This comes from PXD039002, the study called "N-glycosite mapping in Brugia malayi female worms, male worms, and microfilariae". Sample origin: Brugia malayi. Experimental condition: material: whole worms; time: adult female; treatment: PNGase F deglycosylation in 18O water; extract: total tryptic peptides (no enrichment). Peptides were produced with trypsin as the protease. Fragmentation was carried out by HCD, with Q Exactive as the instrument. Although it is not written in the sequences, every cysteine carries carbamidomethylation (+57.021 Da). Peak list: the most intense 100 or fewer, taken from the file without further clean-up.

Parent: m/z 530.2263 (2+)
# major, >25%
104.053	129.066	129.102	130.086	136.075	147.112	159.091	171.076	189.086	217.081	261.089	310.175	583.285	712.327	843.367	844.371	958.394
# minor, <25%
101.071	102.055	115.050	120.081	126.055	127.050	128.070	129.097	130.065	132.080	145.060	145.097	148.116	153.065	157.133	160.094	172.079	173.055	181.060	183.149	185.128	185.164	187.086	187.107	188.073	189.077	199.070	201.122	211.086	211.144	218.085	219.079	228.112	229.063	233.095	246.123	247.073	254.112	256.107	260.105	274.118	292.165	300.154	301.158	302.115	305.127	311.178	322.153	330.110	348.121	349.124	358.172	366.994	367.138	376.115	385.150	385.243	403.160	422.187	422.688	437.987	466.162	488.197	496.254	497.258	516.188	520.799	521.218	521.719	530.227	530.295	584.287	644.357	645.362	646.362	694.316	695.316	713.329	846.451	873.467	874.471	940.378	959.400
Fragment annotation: 217.081 b(2)+, 843.367 y(6)+, 159.091 imm(W), 189.086 a(2)+, 310.175 y(2)+, 104.053 imm(M), 712.327 y(5)+, 583.285 y(4)+, 129.102 y(1)-H2O+, 136.075 imm(Y), 147.112 y(1)+, 844.371 y(6)+ iso1, 130.086 y(1)-NH3+, 261.089 int. ME, 958.394 y(7)+, 348.121 b(3)+, 219.079 int. DM-CO, 274.118 int. SW, 330.110 b(3)-H2O+, 496.254 y(3)+, 385.150 int. ESW-H2O, 246.123 int. SW-CO, 233.095 int. ME-CO, 199.070 b(2)-H2O+, 959.400 y(7)+ iso1, 292.165 y(2)-H2O+, 713.329 y(5)+ iso1, 530.227 prec++, 247.073 int. DM, 521.218 prec-H2O++, 422.187 y(6)++, 694.316 y(5)-H2O+, 584.287 y(4)+ iso1, 160.094 imm(W) iso1, 311.178 y(2)+ iso1, 376.115 int. DME, 940.378 y(7)-H2O+, 521.719 prec-H2O++ iso1, 695.316 y(5)-H2O+ iso1, 403.160 int. ESW, 102.055 imm(E), 218.085 b(2)+ iso1, 256.107 int. SW-H2O, 148.116 y(1)+ iso1, 422.688 y(6)++ iso1, 349.124 b(3)+ iso1, 497.258 y(3)+ iso1
Call: TDMESWYK
Confidence: high, 99%
Modifications: none | Calculated mass: 1058.4379 Da | Error: +0.1 ppm | Explained intensity: 66% | Backbone bonds with an ion: 7 of 7 | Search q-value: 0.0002 | Residues the ladder does not order: none